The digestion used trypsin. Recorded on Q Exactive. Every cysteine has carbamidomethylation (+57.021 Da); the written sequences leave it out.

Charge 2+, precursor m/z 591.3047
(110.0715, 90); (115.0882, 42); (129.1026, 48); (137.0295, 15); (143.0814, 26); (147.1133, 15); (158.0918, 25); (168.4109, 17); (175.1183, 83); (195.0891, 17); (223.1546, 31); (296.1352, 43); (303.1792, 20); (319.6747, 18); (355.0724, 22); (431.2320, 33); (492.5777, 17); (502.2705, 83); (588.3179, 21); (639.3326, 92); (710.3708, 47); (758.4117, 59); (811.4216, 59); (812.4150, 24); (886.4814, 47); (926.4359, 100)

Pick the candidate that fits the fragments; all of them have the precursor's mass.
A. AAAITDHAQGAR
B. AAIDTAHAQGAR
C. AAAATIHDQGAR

(B)

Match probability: 99%
Peak labels:
  926.4359 y9
  639.3326 y6
  110.0715 imm(H)
  175.1183 y1
  502.2705 y5
  811.4216 y8
  710.3708 y7
  115.0882 a2
  431.2320 y4
  143.0814 b2
  158.0918 y1-NH3
  303.1792 y3